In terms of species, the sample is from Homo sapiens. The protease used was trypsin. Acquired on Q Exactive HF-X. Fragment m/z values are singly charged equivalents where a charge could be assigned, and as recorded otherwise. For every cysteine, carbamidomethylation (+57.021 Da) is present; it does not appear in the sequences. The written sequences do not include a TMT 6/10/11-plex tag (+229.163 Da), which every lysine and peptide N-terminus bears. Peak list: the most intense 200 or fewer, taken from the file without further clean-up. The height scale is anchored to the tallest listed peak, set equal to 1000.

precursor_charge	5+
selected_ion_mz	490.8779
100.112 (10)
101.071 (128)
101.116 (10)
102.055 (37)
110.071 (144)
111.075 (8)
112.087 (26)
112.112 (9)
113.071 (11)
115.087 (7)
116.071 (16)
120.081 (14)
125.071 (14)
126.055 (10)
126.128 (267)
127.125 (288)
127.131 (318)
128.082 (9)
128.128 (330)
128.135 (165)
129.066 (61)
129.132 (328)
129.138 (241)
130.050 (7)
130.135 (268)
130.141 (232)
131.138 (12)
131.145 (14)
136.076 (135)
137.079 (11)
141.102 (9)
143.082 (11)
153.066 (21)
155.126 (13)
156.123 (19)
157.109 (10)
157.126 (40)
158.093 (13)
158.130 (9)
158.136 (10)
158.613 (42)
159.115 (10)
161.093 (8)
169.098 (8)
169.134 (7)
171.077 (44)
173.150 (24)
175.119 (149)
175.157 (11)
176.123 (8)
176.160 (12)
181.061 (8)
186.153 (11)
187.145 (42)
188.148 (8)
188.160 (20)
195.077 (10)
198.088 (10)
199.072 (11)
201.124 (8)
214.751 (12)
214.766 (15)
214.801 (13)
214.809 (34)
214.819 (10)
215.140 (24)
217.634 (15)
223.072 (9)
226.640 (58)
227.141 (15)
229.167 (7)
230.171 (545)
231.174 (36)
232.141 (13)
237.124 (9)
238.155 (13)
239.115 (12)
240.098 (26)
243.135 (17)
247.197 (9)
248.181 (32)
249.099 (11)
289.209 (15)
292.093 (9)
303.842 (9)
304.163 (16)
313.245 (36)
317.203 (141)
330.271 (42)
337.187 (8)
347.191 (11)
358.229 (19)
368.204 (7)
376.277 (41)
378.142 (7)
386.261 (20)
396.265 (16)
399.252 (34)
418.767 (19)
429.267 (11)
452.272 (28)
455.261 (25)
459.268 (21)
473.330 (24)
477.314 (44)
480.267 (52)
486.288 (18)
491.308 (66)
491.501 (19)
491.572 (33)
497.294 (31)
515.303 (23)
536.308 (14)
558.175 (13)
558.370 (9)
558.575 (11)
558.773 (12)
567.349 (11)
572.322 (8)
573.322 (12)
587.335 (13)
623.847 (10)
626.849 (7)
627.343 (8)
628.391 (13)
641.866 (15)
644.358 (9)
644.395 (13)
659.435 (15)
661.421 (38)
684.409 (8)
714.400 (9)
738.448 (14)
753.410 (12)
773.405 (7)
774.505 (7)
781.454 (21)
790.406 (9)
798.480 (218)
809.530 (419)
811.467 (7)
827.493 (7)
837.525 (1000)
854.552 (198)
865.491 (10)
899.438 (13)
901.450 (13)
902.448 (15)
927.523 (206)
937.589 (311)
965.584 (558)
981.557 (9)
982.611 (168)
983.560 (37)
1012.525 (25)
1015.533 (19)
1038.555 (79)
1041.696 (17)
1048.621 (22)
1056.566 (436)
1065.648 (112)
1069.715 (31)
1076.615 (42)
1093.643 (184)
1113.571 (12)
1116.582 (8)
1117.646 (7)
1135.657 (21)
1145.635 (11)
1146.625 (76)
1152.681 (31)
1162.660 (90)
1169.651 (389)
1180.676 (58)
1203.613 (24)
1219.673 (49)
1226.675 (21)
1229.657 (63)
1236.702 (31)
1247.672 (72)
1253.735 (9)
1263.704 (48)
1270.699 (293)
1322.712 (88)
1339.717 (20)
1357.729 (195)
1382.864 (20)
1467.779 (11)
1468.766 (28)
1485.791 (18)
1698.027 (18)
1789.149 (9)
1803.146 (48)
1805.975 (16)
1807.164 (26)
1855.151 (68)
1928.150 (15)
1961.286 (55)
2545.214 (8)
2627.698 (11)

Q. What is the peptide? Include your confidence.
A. SYKQQSTLEEHKER
Confidence in the match: very strong, 99%
Close rivals: none

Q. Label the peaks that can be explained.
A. y1 175.119; y2 304.163; y3 661.421; y4 798.480; y5 927.523; y6 1056.566; y7 1169.651; y8 1270.699; y9 1357.729; y10 1485.791; b1 317.203; b2 480.267; b3 837.525; b4 965.584; b5 1093.643; b6 1180.676; y1-18 157.109; y1-17 158.093; y3-17 644.395; y4-17 781.454; y5-18(2+) 455.261; y6-18 1038.555; y8-18(2+) 626.849; y8-17(2+) 627.343; y9-18 1339.717; y10-18 1467.779; y10-17 1468.766; b5-17 1076.615; b6-18 1162.660; b7-18 1263.704; a1 289.209; a2 452.272; a3 809.530; a4 937.589; a5 1065.648; a6 1152.681; int(TL-28) 187.145; int(TL) 215.140; int(LE) 243.135; int(EEHK) 753.410; imm Q 101.071; imm E 102.055; imm H 110.071; imm R-17 112.087; imm Y 136.076; tag ion 230.171; tag reporter 126.128; tag reporter 127.125; tag reporter 127.131; tag reporter 128.128; tag reporter 128.135; tag reporter 129.132; tag reporter 129.138; tag reporter 130.135; tag reporter 130.141; tag reporter 131.138; tag reporter 131.145; imm H 13C 111.075; imm Y 13C 137.079; y1 13C 176.123; int(TL-28) 13C 188.148; tag ion 13C 231.174

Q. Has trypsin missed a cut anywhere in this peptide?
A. Cleavage was missed after K3 and K12, for a total of 2.

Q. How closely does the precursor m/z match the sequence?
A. Calculated m/z 490.8780 implies an error of -0.1 ppm.

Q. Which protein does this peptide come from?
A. Zinc finger protein Eos (IKZF4, Q9H2S9), residues 256 to 269.